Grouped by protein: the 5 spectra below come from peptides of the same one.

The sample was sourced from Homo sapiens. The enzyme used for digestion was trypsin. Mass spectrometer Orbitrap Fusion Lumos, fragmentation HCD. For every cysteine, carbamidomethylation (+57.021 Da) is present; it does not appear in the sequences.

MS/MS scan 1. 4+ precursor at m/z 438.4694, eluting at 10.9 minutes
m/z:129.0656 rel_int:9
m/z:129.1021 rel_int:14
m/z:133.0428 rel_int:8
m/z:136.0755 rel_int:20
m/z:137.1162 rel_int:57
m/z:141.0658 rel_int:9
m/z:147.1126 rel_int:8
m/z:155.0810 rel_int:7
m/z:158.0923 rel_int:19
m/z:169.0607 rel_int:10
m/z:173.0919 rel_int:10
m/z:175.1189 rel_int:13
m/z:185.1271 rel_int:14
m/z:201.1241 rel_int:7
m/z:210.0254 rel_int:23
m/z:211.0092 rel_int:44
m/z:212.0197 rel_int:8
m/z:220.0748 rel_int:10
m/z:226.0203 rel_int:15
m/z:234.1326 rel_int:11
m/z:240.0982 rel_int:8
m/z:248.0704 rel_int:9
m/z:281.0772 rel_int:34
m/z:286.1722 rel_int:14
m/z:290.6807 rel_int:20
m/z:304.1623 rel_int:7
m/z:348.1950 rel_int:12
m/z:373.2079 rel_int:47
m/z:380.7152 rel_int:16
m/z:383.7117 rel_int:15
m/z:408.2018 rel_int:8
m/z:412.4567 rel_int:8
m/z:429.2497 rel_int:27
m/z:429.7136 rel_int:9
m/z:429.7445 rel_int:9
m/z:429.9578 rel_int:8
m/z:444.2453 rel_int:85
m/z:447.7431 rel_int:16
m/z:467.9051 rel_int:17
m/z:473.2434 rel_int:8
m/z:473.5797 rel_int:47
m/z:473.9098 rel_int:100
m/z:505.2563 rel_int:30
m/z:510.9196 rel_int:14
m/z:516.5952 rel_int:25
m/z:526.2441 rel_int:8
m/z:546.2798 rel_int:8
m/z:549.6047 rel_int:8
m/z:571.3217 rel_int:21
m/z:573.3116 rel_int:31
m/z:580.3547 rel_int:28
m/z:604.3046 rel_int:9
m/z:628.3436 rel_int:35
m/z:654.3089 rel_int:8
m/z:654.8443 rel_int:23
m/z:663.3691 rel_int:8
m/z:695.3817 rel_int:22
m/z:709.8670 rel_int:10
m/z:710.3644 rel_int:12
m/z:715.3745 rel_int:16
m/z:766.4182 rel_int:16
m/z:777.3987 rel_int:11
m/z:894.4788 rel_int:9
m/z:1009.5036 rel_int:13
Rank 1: NAEQYK[Label:13C(6)15N(2)]DQADK[Label:13C(6)15N(2)]ASTR[Label:13C(6)15N(4)] (0.99)
Marked peaks: 136.0755 Y immonium, 158.0923 a2, 169.0607 b2-17, 185.1271 y1, 286.1722 y2, 290.6807 y5^2, 348.1950 y6^2, 373.2079 y3, 383.7117 y7^2, 444.2453 y4, 447.7431 y8^2, 505.2563 y9^2, 546.2798 y14^3, 573.3116 y10^2, 580.3547 y5, 654.3089 b11^2, 654.8443 y11^2, 695.3817 y6, 709.8670 y12-18^2, 710.3644 y12-17^2, 766.4182 y7, 894.4788 y8, 1009.5036 y9

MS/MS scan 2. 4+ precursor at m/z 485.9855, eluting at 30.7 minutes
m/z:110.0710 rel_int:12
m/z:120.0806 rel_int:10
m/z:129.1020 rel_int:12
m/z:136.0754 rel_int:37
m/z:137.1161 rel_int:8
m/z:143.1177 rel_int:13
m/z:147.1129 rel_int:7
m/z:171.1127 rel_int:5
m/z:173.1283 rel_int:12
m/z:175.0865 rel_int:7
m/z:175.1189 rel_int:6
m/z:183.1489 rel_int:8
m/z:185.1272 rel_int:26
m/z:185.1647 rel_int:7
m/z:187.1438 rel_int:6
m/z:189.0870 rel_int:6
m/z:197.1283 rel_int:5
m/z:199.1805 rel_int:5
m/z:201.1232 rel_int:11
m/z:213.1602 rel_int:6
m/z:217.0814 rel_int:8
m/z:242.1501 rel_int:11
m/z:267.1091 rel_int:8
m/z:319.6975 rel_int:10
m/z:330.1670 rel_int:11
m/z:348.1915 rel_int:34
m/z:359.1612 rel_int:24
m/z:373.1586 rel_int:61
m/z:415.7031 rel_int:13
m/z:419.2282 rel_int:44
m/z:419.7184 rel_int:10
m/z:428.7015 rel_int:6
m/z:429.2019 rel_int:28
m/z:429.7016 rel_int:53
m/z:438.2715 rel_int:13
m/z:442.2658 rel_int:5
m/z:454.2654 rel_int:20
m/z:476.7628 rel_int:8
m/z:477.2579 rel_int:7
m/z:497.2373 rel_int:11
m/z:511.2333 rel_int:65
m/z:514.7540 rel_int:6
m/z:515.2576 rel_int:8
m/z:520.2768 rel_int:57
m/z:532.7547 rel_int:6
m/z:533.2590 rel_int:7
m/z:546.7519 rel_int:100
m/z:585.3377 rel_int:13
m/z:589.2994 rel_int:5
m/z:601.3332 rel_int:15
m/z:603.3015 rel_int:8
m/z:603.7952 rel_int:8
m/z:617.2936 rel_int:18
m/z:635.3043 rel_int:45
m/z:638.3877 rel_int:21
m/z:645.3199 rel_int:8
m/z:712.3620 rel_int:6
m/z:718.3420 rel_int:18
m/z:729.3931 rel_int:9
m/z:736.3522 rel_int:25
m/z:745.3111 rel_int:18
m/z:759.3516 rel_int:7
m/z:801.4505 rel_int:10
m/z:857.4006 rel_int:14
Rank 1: HEM[Oxidation]PPHIYAITDTAYR[Label:13C(6)15N(4)] (0.90); alternatively HEMPPH[Oxidation]IYAITDTAYR[Label:13C(6)15N(4)] (0.05)
Localization is not certain.
Marked peaks (best match): 110.0710 H immonium, 136.0754 Y immonium, 185.1272 y1, 189.0870 int(TD-28), 217.0814 int(TD), 267.1091 b2, 330.1670 int(ITD), 348.1915 y2, 373.1586 b6^2, 419.2282 y3, 429.7016 b7^2, 511.2333 b8^2, 520.2768 y4, 546.7519 b9^2, 617.2936 y5-18, 635.3043 y5, 718.3420 y6-18, 736.3522 y6, 745.3111 b6

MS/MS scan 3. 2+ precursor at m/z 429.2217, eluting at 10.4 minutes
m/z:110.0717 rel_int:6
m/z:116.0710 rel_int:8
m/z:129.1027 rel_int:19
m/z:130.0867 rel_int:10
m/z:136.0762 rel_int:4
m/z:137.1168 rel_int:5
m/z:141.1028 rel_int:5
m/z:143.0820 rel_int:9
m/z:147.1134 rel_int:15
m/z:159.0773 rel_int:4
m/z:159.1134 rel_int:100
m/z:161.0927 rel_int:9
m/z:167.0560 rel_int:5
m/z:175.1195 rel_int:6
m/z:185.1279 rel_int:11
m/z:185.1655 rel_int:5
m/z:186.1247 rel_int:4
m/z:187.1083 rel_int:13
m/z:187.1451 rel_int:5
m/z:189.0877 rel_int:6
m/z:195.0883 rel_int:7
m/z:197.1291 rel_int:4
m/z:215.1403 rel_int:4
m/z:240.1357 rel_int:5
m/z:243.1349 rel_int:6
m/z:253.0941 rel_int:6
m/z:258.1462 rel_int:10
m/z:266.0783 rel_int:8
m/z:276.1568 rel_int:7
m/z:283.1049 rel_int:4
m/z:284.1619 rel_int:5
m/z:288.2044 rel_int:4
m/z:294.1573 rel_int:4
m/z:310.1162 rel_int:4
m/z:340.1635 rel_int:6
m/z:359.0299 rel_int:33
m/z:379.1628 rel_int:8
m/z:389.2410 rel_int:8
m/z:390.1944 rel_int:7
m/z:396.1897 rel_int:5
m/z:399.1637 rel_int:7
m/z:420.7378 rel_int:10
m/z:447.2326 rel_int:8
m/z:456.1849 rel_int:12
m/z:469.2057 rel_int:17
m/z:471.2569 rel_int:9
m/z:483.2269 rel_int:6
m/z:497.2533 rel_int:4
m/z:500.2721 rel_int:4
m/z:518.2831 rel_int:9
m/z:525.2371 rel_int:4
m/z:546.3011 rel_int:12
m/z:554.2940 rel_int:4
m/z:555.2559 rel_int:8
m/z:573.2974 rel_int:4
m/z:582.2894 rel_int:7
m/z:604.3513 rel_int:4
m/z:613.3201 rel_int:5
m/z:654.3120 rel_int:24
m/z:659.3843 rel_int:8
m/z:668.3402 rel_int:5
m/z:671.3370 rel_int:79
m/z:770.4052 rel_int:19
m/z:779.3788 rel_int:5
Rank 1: SVH[Oxidation]ELEK (0.90)
Marked peaks: 110.0717 H immonium, 129.1027 y1-18, 130.0867 y1-17, 147.1134 y1, 159.1134 a2, 187.1083 b2, 215.1403 int(EL-28), 243.1349 int(EL), 258.1462 y2-18, 276.1568 y2, 283.1049 int(H[Oxidation]E), 340.1635 b3, 389.2410 y3, 396.1897 int(H[Oxidation]EL), 469.2057 b4, 500.2721 y4-18, 518.2831 y4, 554.2940 a5, 582.2894 b5, 654.3120 y5-17, 671.3370 y5, 770.4052 y6

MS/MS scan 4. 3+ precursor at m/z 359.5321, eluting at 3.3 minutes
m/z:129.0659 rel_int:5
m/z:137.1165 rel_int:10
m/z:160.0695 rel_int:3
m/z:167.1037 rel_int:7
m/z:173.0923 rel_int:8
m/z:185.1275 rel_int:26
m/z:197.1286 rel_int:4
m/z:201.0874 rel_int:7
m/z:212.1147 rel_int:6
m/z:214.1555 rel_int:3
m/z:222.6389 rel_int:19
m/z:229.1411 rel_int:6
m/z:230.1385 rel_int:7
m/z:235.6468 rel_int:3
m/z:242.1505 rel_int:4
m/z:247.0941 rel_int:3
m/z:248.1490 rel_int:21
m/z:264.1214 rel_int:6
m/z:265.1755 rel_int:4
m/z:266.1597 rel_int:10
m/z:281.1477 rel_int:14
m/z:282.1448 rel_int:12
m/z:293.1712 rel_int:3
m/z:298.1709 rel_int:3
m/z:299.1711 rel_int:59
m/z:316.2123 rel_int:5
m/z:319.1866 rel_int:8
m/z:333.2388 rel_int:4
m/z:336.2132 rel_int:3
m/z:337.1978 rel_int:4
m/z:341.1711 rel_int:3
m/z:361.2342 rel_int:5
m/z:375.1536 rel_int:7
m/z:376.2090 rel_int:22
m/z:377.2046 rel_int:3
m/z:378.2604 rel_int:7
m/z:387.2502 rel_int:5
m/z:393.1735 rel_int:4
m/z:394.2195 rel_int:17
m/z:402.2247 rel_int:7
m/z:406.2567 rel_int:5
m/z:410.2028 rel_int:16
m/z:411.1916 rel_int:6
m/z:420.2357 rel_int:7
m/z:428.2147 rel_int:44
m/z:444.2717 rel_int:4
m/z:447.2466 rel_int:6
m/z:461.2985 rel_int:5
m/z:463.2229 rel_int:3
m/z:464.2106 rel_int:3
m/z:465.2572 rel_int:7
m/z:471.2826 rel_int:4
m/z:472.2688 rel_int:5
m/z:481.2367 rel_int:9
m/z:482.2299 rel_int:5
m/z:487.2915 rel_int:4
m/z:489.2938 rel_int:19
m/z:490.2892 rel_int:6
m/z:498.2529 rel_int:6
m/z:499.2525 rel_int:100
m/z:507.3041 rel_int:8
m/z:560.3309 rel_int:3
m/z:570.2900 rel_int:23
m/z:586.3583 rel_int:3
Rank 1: EK[Label:13C(6)15N(2)]QLAAENR[Label:13C(6)15N(4)] (0.99)
Marked peaks: 173.0923 int(AE-28), 185.1275 y1, 201.0874 int(AE), 214.1555 int(QL-28), 242.1505 int(QL), 248.1490 b2-18, 265.1755 int(K[Label:13C(6)15N(2)]Q), 266.1597 b2, 282.1448 y2-17, 299.1711 y2, 376.2090 b3-18, 378.2604 int(K[Label:13C(6)15N(2)]QL), 394.2195 b3, 410.2028 y3-18, 411.1916 y3-17, 428.2147 y3, 481.2367 y4-18, 482.2299 y4-17, 489.2938 b4-18, 499.2525 y4, 507.3041 b4, 560.3309 b5-18, 570.2900 y5

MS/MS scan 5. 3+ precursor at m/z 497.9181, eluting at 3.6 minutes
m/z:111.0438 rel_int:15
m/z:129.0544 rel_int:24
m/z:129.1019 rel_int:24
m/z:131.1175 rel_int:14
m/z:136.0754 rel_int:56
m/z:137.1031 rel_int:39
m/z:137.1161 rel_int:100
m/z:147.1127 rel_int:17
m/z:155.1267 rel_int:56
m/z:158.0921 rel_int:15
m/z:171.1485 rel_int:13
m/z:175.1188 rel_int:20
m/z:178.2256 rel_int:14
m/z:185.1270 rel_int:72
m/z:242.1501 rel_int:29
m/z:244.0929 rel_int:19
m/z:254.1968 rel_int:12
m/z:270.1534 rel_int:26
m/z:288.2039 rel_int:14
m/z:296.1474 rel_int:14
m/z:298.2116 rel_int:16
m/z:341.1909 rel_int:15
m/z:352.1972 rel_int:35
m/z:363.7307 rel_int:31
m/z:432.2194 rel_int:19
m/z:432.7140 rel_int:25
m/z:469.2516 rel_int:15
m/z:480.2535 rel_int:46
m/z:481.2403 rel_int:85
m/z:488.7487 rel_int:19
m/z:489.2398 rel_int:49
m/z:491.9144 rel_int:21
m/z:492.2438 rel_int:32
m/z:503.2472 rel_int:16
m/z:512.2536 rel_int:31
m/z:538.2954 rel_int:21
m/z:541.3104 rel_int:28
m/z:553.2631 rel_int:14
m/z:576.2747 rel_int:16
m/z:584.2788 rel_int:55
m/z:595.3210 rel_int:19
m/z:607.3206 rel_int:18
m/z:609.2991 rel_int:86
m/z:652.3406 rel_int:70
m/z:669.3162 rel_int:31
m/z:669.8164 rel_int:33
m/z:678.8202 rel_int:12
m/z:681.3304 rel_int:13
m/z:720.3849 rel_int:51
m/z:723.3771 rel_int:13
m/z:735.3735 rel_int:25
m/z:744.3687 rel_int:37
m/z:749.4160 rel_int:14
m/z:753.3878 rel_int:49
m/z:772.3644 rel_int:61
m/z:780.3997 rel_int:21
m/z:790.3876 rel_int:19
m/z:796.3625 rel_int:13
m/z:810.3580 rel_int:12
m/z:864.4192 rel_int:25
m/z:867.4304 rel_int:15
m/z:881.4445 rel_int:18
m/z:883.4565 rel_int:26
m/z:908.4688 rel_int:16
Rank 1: R[Label:13C(6)15N(4)]NAEQYK[Label:13C(6)15N(2)]DQADK[Label:13C(6)15N(2)] (0.99)
Marked peaks: 136.0754 Y immonium, 137.1161 y1-18, 155.1267 y1, 270.1534 y2, 296.1474 b5-18^2, 341.1909 y3, 352.1972 b3, 469.2516 y4, 481.2403 b4, 491.9144 parent-18^3, 492.2438 parent-17^3, 503.2472 b8-18^2, 512.2536 b8^2, 576.2747 b9^2, 584.2788 y5, 609.2991 b5, 669.3162 b11^2, 669.8164 b11^2 iso1, 720.3849 y6, 744.3687 a6, 772.3644 b6, 883.4565 y7, 908.4688 b7

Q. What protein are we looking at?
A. Myosin-9 (MYH9, P35579).